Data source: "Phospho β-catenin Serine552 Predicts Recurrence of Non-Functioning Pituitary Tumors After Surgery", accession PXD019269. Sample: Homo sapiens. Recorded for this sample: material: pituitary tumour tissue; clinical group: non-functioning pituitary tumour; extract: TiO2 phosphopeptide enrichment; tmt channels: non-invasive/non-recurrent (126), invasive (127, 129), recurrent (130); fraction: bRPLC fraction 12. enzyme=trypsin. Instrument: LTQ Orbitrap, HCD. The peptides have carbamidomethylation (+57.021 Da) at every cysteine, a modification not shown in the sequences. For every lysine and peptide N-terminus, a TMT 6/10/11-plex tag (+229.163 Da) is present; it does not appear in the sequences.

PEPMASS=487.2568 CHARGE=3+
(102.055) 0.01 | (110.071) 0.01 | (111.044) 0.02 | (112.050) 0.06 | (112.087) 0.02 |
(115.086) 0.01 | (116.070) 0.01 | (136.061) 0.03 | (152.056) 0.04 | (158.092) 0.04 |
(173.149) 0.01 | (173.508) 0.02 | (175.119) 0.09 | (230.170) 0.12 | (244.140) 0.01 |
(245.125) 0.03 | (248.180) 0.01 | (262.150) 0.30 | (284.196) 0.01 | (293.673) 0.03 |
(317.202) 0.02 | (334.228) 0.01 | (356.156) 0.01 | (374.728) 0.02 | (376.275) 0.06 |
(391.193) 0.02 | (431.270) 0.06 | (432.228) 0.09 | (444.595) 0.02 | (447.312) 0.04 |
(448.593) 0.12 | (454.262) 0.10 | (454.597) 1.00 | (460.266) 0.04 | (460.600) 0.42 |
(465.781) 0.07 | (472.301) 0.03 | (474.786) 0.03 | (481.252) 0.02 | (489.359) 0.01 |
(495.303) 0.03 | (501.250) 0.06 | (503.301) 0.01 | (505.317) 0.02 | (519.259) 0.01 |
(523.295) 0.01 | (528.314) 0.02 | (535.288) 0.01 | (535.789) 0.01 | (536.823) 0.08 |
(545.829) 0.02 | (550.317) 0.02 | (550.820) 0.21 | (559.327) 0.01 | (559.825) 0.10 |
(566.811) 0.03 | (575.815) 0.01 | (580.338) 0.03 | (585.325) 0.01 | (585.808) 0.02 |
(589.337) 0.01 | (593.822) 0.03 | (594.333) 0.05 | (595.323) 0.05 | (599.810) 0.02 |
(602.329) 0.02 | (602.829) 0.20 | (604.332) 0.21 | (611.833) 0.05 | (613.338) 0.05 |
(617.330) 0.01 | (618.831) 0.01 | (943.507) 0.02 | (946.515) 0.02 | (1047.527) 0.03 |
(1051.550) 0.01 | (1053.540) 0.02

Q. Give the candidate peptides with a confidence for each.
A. SDS[+79.9663]LKESR
Assignment confidence: almost certain, 99%

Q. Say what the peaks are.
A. 175.119 (y1) | 262.150 (y2) | 391.193 (y3) | 374.728 (y4(2+)) | 431.270 (y5(2+)) | 317.202 (b1) | 432.228 (b2) | 535.288 (b5(2+)) | 599.810 (b6(2+)) | 158.092 (y1-NH3) | 244.140 (y2-H2O) | 245.125 (y2-NH3) | 465.781 (y6-H3PO4(2+)) | 523.295 (y7-H3PO4(2+)) | 501.250 (b3-H3PO4) | 1051.550 (b5-H2O) | 550.820 (b6-H3PO4(2+)) | 594.333 (b7-H3PO4(2+)) | 454.597 (precursor-H3PO4(3+)) | 481.252 (precursor-H2O(3+)) | 102.055 (imm. E) | 112.087 (imm. R-NH3) | 230.170 (cleaved tag) | 535.789 (b5(2+) 13C)

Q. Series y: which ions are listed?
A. y1, y2, y3, y4 and y5.

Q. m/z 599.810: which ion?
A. The signal at m/z 599.810 is annotated b6(2+): the first 6 residues (SDSLKE), charge 2+.

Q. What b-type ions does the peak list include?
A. b1, b2, b5 and b6.

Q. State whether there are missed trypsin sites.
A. 1, on the C-terminal side of K5.